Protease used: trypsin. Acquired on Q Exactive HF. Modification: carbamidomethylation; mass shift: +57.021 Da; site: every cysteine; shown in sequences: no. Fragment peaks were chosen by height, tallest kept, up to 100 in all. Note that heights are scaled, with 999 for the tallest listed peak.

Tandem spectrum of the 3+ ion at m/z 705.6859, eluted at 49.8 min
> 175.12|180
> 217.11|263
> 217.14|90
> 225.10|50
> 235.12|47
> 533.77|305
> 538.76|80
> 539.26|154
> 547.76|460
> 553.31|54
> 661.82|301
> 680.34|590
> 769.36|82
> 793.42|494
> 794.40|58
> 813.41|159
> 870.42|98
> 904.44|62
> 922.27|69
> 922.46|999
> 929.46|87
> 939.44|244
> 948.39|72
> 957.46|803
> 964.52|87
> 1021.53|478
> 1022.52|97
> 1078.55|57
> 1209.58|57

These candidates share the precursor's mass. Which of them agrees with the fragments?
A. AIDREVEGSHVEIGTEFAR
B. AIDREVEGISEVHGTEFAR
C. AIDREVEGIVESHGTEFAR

Candidate A. The counts of b and y ions that match are 10 for A, 5 for B and 6 for C.

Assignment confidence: confident
Fragment ions: 175.12 -> y1 | 680.34 -> y6 | 793.42 -> y7 | 922.46 -> y8 | 1021.53 -> y9 | 813.41 -> b7 | 870.42 -> b8 | 957.46 -> b9 | 547.76 -> b10(2+) | 661.82 -> b12(2+) | 904.44 -> y8-H2O | 939.44 -> b9-H2O | 538.76 -> b10-H2O(2+) | 225.10 -> int(SH)